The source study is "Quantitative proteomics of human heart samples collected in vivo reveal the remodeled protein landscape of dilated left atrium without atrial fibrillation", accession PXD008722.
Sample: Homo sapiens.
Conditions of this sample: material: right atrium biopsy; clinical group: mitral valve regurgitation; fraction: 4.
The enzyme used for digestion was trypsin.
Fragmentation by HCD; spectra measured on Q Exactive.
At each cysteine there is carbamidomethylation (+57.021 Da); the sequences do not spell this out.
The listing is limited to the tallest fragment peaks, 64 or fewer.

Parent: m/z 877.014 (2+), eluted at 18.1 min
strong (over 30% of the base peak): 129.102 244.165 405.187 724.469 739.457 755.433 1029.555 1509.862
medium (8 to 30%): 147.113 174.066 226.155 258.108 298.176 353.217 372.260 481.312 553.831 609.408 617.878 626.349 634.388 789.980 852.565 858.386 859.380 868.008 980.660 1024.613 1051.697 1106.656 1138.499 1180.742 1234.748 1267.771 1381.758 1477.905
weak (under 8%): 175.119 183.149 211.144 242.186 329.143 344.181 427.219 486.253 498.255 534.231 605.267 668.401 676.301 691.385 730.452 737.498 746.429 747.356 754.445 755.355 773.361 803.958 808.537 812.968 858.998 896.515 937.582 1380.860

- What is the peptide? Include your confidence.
  SSTPLSEAKKPAALKPK
ID confidence: 99%
Runners-up: -

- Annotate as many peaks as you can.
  {"y1 +K": 147.113, "y2 +P": 244.165, "y3 +K": 372.260, "y7": 724.469, "y8 +K": 852.565, "y9 +K": 980.660, "y10 +A": 1051.697, "y11 +E": 1180.742, "y12 +S": 1267.771, "y12^2": 634.388, "y13 +L": 1380.860, "y14 +P": 1477.905, "y14^2": 739.457, "y15^2 +T": 789.980, "b5": 486.253, "b8 +SEA": 773.361, "b10 +KK": 1029.555, "b14": 1381.758, "b14^2": 691.385, "b15 +K": 1509.862, "b15^2": 755.433, "b16^2 +P": 803.958, "y1-H2O": 129.102, "y2-H2O": 226.155, "y14-H2O^2": 730.452, "b3-H2O": 258.108, "b8-H2O": 755.355, "b15-H2O^2": 746.429, "prec-H2O^2": 868.008, "PL-CO internal": 183.149, "PL internal": 211.144, "LK internal": 242.186, "PLS internal": 298.176, "PAAL internal": 353.217, "PLSE internal": 427.219, "PAALK internal": 481.312, "PLSEA internal": 498.255, "PLSEAK internal": 626.349}

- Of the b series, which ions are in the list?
  b5, b8, b10, b14, b15 and b16.

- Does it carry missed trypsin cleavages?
  1; cleavage was missed after K9.

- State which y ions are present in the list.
  y1, y2, y3, y7, y8, y9, y10, y11, y12, y13, y14 and y15.

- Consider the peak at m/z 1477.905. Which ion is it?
  At m/z 1477.905 the ion is y14, which denotes the last 14 residues (PLSEAKKPAALKPK), charge 1+.